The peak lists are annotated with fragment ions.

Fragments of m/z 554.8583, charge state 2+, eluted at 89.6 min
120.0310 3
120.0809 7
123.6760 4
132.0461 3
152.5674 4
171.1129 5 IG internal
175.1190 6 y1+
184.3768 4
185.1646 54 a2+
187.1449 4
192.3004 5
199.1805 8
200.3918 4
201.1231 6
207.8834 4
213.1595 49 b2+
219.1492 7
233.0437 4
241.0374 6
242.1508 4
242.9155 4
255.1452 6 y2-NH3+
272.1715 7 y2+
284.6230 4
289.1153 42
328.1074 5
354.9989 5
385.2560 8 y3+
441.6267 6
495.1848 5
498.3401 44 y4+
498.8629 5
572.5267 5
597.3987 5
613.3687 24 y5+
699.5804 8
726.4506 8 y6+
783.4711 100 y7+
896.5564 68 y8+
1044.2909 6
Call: VLIGLDLLPR (prob. 0.99)
Modifications: none
Intensity explained: 68%
Cleavages seen: 8 of 9
Organism: Candidatus Thiodictyon
Precursor neutral mass: 1107.702 Da
Residues the ladder does not order: V1-L2

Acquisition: In terms of species, the sample is from Candidatus Thiodictyon syntrophicum str. Cad16. The sample: strain: Cad16T; genome: GCA_002813775.1; material: cells from in situ dialysis bag culture; medium: autotrophic Pfennig's medium II; setting: Lake Cadagno chemocline, in situ. Protein cleavage by trypsin. Instrument = Q Exactive; fragmentation = HCD.